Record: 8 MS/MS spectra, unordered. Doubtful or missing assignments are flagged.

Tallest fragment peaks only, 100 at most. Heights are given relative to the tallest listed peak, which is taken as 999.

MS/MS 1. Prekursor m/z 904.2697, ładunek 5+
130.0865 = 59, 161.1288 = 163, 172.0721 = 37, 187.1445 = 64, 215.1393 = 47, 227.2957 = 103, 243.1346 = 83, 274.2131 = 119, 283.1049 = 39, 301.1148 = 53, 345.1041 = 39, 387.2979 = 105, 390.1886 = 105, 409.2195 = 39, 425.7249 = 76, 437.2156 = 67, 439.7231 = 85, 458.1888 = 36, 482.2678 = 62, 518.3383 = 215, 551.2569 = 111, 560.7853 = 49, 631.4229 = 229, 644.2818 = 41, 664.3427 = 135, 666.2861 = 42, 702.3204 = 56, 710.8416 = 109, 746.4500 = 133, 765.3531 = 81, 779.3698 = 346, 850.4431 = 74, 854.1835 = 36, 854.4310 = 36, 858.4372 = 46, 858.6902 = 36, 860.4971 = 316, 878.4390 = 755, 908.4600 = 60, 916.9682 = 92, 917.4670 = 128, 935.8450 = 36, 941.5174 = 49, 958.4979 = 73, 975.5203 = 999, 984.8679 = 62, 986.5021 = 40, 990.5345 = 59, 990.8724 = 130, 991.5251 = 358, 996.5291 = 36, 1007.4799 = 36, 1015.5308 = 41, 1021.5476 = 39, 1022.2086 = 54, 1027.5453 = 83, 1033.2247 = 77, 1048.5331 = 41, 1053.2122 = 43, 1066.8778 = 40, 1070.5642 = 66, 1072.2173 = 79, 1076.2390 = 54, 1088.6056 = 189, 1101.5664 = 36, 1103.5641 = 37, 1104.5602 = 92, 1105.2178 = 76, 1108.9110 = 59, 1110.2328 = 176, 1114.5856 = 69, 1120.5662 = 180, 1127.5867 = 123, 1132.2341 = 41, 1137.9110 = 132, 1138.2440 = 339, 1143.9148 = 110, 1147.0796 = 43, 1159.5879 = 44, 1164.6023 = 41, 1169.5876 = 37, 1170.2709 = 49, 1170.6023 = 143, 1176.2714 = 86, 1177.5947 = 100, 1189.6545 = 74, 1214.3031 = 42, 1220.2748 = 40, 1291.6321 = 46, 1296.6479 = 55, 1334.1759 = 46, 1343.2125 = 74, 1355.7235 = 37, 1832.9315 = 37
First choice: LGEHNIDVLEGNEQFINAAK(me3)IITHPNFNGNTLDNDIMLIK - 0.25
Measured neutral mass: 4516.312 Da
Peak labels:
130.0865,y1-NH3
187.1445,y3²⁺
283.1049,internal EGN-H2O
301.1148,internal EGN
345.1041,internal DND
390.1886,b7²⁺
409.2195,a4
437.2156,b4
439.7231,b8²⁺
458.1888,internal LDND
551.2569,b5
560.7853,b10²⁺
644.2818,internal PNFNGN
664.3427,b6
702.3204,b13-NH3²⁺
710.8416,b13²⁺
779.3698,b7
850.4431,a8
878.4390,b8
941.5174,y25³⁺
990.5345,y26³⁺
990.8724,y26³⁺ M+1
991.5251,b9
1033.2247,y27³⁺
1076.2390,y28³⁺
1120.5662,b10
1159.5879,b11-H2O
1176.2714,y31³⁺
1177.5947,b11
1291.6321,b12

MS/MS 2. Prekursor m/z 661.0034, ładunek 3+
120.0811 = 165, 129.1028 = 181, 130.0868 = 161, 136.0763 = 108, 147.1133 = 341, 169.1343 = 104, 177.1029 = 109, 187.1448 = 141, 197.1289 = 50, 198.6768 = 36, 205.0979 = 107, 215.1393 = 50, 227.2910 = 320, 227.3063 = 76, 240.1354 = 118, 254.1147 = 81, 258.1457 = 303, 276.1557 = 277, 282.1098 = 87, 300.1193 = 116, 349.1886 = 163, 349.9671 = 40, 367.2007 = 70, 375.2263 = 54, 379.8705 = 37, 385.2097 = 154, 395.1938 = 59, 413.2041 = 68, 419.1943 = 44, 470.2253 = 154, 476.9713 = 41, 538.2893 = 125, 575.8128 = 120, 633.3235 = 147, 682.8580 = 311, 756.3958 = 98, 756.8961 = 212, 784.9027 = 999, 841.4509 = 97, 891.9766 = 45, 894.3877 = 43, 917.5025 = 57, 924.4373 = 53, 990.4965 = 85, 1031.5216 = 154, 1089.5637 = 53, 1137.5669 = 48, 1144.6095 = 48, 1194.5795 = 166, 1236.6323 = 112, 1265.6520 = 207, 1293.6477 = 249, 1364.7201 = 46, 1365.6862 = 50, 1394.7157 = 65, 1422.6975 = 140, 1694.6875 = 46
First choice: (pyro)-ESTLGFVDLLRDDYVEK - 0.75
Measured neutral mass: 1979.988 Da
Peak labels:
120.0811,Imm-F
129.1028,y1-H2O
130.0868,y1-NH3
136.0763,Imm-Y
147.1133,y1
177.1029,internal GF-CO
187.1448,internal TL-CO
197.1289,internal TL-H2O
205.0979,internal GF
215.1393,internal TL
258.1457,y2-H2O
276.1557,y2
282.1098,b3-H2O
300.1193,b3
375.2263,y3
385.2097,a4
395.1938,b4-H2O
413.2041,b4
419.1943,internal GFVD
470.2253,b5
538.2893,y4
575.8128,y9²⁺
633.3235,y10²⁺
682.8580,y11²⁺
756.3958,y12²⁺
784.9027,y13²⁺
841.4509,y14²⁺
891.9766,y15²⁺
924.4373,y7
1265.6520,y10
1364.7201,y11

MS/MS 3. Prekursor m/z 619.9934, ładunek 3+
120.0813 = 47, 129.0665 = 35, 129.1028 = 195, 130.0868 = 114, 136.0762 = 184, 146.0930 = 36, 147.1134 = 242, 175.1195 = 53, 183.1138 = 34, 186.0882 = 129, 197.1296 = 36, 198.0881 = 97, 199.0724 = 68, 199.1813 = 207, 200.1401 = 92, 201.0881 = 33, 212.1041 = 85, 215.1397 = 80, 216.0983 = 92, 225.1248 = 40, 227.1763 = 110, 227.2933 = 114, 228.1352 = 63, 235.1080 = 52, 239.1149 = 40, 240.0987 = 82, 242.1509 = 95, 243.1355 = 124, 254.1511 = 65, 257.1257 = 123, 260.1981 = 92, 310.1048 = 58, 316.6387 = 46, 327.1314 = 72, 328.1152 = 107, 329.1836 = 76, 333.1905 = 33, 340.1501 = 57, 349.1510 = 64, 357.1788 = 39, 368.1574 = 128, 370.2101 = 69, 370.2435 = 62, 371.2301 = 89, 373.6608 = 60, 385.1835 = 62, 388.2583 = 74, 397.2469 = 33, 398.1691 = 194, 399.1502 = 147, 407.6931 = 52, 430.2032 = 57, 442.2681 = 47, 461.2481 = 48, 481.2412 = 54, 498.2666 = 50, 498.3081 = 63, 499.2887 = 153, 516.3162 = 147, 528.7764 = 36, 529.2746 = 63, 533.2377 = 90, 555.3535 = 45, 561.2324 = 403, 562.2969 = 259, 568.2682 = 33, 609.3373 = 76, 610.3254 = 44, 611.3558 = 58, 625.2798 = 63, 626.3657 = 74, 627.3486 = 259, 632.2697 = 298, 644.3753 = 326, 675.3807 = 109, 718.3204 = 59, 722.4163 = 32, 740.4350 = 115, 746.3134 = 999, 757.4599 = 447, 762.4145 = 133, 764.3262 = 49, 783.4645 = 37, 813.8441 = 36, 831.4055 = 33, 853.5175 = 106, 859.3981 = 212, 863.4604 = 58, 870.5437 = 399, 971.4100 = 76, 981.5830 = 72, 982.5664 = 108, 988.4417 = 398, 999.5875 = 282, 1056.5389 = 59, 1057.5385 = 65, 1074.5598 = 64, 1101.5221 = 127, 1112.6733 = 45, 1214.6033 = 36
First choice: unidentified
Measured neutral mass: 1856.958 Da

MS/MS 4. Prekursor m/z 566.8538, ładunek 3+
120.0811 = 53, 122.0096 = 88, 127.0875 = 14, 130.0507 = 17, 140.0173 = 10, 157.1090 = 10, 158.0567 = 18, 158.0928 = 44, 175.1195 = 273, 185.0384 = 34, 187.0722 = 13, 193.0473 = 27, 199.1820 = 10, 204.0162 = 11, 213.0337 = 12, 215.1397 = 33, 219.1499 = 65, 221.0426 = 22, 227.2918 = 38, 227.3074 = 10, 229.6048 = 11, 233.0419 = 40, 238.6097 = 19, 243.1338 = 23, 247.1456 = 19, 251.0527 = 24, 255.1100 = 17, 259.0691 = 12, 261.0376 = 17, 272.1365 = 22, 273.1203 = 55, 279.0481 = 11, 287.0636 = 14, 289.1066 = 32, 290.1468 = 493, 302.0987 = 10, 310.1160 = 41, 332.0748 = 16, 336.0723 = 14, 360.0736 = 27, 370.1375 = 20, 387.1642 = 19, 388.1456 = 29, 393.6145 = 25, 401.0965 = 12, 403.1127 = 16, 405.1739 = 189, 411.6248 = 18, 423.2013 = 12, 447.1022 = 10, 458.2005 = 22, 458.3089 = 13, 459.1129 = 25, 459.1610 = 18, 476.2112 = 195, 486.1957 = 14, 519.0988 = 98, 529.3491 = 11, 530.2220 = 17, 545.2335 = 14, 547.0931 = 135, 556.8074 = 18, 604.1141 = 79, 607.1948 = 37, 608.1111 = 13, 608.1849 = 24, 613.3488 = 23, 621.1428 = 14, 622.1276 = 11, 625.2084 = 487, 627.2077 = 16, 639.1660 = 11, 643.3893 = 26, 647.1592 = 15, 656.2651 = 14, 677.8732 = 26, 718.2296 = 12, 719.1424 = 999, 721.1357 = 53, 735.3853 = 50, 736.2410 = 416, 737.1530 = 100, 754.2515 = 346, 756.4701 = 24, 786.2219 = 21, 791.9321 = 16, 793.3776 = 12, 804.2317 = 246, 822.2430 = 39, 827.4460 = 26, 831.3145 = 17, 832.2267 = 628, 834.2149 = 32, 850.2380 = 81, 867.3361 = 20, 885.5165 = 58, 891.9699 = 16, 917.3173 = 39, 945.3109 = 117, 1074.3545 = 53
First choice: no confident match
Measured neutral mass: 1697.540 Da

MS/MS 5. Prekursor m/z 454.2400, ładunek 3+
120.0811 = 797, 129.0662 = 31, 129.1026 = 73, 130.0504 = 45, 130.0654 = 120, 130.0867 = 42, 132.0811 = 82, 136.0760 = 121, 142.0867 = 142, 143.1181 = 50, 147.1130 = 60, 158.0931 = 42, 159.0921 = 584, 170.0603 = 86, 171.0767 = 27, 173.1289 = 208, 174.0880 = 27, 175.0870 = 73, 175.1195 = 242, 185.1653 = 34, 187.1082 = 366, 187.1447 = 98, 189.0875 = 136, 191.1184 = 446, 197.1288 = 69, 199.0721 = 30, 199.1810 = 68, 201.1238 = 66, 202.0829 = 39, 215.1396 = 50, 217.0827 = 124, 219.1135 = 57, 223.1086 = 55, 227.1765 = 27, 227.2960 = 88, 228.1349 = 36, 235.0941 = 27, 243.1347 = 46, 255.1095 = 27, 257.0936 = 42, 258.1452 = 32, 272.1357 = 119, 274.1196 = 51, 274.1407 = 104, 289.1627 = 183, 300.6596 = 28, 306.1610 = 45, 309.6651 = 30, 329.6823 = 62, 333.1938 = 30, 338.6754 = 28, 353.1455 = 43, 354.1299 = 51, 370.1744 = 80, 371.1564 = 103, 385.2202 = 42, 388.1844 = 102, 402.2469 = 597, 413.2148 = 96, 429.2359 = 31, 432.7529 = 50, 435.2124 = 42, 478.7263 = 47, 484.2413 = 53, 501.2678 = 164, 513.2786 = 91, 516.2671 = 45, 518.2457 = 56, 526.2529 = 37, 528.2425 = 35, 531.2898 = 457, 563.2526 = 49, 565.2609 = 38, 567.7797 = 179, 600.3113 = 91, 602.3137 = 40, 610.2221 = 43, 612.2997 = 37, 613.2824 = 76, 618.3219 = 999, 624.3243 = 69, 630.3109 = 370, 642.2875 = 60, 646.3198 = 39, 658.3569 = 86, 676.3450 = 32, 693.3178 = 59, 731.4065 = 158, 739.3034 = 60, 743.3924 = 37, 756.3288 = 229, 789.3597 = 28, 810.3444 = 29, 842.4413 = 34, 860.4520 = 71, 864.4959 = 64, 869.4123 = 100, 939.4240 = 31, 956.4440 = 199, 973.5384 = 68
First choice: NSK(cm)IEISELNR - 0.75
Measured neutral mass: 1359.698 Da
Peak labels:
158.0931,y1-NH3
174.0880,a2
175.1195,y1
202.0829,b2
272.1357,y2-NH3
289.1627,y2
300.6596,y5-H2O²⁺
309.6651,y5²⁺
370.1744,b3-H2O
371.1564,b3-NH3
385.2202,y3-NH3
388.1844,b3
402.2469,y3
429.2359,internal K(cm)IE
484.2413,b4-NH3
501.2678,b4
513.2786,y4-H2O
516.2671,internal SK(cm)IE
531.2898,y4
600.3113,y5-H2O
602.3137,a5
612.2997,b5-H2O
613.2824,b5-NH3
618.3219,y5
630.3109,b5
731.4065,y6
743.3924,b6
842.4413,y7-H2O
860.4520,y7
973.5384,y8

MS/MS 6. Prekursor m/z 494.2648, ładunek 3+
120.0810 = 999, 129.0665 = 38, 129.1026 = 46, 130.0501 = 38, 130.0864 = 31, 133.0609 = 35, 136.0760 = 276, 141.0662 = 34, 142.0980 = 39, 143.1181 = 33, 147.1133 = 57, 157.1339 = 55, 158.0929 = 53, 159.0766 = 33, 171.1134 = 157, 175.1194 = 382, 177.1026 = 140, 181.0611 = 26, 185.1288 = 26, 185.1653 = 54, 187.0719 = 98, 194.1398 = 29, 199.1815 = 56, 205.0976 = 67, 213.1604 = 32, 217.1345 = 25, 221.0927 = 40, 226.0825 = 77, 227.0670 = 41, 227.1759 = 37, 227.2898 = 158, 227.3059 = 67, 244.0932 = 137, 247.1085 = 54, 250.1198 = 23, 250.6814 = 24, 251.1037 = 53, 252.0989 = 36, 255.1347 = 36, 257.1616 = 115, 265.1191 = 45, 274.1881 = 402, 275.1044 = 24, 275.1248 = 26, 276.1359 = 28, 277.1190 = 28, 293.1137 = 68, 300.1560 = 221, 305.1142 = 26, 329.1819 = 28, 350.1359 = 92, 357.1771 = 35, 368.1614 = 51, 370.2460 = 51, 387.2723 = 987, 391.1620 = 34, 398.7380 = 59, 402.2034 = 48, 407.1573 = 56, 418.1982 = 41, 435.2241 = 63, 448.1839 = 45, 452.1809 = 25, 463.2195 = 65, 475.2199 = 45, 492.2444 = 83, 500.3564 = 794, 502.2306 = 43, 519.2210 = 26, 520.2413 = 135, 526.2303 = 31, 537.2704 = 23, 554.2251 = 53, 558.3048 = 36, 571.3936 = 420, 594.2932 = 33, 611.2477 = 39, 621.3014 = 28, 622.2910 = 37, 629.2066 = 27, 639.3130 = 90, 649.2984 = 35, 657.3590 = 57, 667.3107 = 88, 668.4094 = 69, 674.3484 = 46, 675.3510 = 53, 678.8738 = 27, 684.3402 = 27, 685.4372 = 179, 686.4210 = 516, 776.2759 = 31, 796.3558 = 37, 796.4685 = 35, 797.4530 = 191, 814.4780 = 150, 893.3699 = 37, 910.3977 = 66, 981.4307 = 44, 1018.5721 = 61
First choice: LGEYGFQN(deam)ALIVR - 0.60; or LGEYGFQ(deam)NALIVR - 0.35
The site of the modification is ambiguous.
Measured neutral mass: 1479.773 Da
Peak labels (best match):
120.0810,Imm-F
136.0760,Imm-Y
143.1181,a2
157.1339,internal AL-CO
158.0929,y1-NH3
159.0766,internal GE-CO
171.1134,b2
175.1194,y1
177.1026,internal GF-CO
185.1288,internal AL
185.1653,internal IV-CO
187.0719,internal GE
194.1398,y3²⁺
199.1815,internal LI-CO
205.0976,internal GF
213.1604,internal IV
221.0927,internal YG
227.1759,internal LI
244.0932,internal QN(deam)
250.6814,y4²⁺
257.1616,y2-NH3
265.1191,internal EY-CO
274.1881,y2
275.1044,internal EY-H2O
276.1359,internal FQ
293.1137,internal EY
300.1560,b3
350.1359,internal GEY
368.1614,internal YGF
370.2460,y3-NH3
387.2723,y3
391.1620,internal FQN(deam)
407.1573,internal GEYG
435.2241,a4
448.1839,internal GFQN(deam)
463.2195,b4
492.2444,a5
500.3564,y4
502.2306,b5-H2O
520.2413,b5
571.3936,y5
639.3130,a6
649.2984,b6-H2O
667.3107,b6
675.3510,y12-H2O²⁺
686.4210,y6
797.4530,y7-NH3
814.4780,y7
893.3699,b8-NH3
910.3977,b8
981.4307,b9
1018.5721,y9

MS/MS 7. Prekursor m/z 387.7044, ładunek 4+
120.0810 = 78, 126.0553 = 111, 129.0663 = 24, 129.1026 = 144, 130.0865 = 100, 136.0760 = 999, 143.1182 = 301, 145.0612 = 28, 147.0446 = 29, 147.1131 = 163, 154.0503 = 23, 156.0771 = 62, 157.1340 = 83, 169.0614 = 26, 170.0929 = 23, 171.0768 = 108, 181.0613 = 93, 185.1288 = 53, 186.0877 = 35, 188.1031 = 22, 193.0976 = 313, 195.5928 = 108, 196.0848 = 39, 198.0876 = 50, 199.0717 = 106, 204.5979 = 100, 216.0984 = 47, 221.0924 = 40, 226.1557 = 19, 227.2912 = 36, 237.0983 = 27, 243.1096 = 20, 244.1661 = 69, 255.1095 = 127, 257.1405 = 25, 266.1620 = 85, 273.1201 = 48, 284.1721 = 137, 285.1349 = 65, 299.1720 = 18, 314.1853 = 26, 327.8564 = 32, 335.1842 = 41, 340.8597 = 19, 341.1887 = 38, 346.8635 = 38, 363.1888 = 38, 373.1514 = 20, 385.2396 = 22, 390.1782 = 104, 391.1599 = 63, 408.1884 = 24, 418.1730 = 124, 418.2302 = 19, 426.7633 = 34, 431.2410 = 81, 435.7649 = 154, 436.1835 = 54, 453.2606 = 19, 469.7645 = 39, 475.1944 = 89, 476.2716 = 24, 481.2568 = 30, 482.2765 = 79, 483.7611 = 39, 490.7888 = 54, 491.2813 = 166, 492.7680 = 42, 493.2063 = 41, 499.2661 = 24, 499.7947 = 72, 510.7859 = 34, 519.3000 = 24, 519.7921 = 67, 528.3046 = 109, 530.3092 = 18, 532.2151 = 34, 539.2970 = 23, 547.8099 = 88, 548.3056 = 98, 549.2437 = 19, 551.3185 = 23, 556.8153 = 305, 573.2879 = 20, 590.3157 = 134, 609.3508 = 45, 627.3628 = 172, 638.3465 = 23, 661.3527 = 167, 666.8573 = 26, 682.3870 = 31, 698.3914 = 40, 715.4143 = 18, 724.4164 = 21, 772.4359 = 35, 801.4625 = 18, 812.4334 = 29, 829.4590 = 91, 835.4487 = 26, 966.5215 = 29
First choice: QSGYGGQTK(me)PVFHK - 0.90
Modifications: methylation on K9
Measured neutral mass: 1546.788 Da
Peak labels:
120.0810,Imm-F
129.1026,y1-H2O
130.0865,y1-NH3
136.0760,Imm-Y
145.0612,internal SG
147.1131,y1
186.0877,internal GQ
188.1031,a2
193.0976,internal GY-CO
198.0876,b2-H2O
199.0717,b2-NH3
216.0984,b2
221.0924,internal GY
226.1557,internal TK(me)-H2O
243.1096,internal GGQ
244.1661,internal TK(me)
255.1095,b3-H2O
257.1405,internal FH-CO
266.1620,y2-H2O
273.1201,b3
284.1721,y2
285.1349,internal FH
314.1853,y5²⁺
385.2396,y6²⁺
408.1884,a4
418.1730,b4-H2O
426.7633,y7-H2O²⁺
431.2410,y3
435.7649,y7²⁺
436.1835,b4
475.1944,b5-H2O
481.2568,internal PVFH
490.7888,y8-H2O²⁺
491.2813,y8-NH3²⁺
493.2063,b5
499.7947,y8²⁺
519.3000,y9-H2O²⁺
519.7921,y9-NH3²⁺
528.3046,y9²⁺
530.3092,y4
532.2151,b6-H2O
547.8099,y10-H2O²⁺
548.3056,y10-NH3²⁺
556.8153,y10²⁺
627.3628,y5
638.3465,y11²⁺
666.8573,y12²⁺

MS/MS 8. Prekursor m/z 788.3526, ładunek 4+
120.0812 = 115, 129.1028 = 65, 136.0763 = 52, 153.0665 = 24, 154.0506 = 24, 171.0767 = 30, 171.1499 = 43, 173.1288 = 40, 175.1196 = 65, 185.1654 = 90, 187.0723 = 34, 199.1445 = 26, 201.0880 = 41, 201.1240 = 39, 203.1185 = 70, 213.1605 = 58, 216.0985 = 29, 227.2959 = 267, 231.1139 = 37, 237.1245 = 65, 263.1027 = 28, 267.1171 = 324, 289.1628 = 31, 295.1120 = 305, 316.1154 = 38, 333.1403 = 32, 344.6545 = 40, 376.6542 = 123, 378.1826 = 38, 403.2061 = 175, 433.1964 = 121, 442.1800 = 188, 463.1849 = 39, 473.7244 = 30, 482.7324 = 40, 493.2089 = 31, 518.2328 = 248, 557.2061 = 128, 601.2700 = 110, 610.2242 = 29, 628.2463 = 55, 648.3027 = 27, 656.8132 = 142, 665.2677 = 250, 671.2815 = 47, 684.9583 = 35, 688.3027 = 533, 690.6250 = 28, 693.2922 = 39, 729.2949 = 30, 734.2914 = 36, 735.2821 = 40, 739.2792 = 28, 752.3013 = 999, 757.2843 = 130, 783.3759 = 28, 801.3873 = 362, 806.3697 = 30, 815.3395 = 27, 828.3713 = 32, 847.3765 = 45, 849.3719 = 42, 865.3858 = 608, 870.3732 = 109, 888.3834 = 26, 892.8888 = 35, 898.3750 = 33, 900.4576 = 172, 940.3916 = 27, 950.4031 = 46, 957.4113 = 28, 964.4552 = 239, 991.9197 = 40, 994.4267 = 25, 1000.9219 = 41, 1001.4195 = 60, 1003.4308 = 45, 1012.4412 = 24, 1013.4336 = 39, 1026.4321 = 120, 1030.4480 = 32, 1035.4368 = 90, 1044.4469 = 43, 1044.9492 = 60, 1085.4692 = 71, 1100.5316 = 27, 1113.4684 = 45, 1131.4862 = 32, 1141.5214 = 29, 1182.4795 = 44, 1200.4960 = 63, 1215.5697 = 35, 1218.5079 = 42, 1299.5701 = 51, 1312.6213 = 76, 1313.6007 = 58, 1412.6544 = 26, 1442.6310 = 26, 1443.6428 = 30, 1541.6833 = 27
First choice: MFFDAELSQM(diox)QTHVSDTSVVLSM(ox)DNNR - 0.60; or M(diox)FFDAELSQMQTHVSDTSVVLSM(ox)DNNR - 0.20
The site of the modification is ambiguous.
Measured neutral mass: 3149.381 Da
Peak labels (best match):
120.0812,Imm-F
171.1499,internal VV-CO
173.1288,internal LS-CO
175.1196,y1
185.1654,internal VL-CO
187.0723,internal DA
199.1445,internal VV
201.0880,internal AE
201.1240,internal LS
213.1605,internal VL
216.0985,internal SQ
263.1027,internal FD
289.1628,y2
316.1154,internal DAE
333.1403,y5²⁺
344.6545,y6-CH4SO²⁺
376.6542,y6²⁺
403.2061,y3
433.1964,y7²⁺
463.1849,internal FDAE
473.7244,y8-H2O²⁺
482.7324,y8²⁺
518.2328,y4
601.2700,y5-CH4SO
665.2677,y5
688.3027,y6-CH4SO
734.2914,y6-H2O
735.2821,y6-NH3
752.3013,y6
801.3873,y7-CH4SO
847.3765,y7-H2O
849.3719,b14²⁺
865.3858,y7
892.8888,b15²⁺
900.4576,y8-CH4SO
950.4031,b16²⁺
964.4552,y8
991.9197,b17-H2O²⁺
1000.9219,b17²⁺
1001.4195,b17²⁺ M+1
1035.4368,b18-H2O²⁺
1044.4469,b18²⁺
1044.9492,b18²⁺ M+1
1085.4692,b19-NH3²⁺

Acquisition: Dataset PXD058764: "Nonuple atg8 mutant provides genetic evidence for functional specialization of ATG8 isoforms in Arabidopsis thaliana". This sample is of Arabidopsis thaliana origin. The study tests whether the nine ATG8 isoforms of Arabidopsis thaliana have specialised functions, using a nonuple atg8 mutant complemented with single isoforms. Proximity labelling proteomics (TurboID fused to ATG8A or ATG8H, with TurboID alone as control) in seedlings under nitrogen starvation or control medium identifies isoform-specific interactors. The sample: strain: Col-0; material: seedlings, 7-day-old; extract: streptavidin pull-down of biotinylated proteins, on-bead trypsin digest. Proteolytic enzyme: trypsin. MS2 spectra: HCD, acquired on Orbitrap Exploris 480.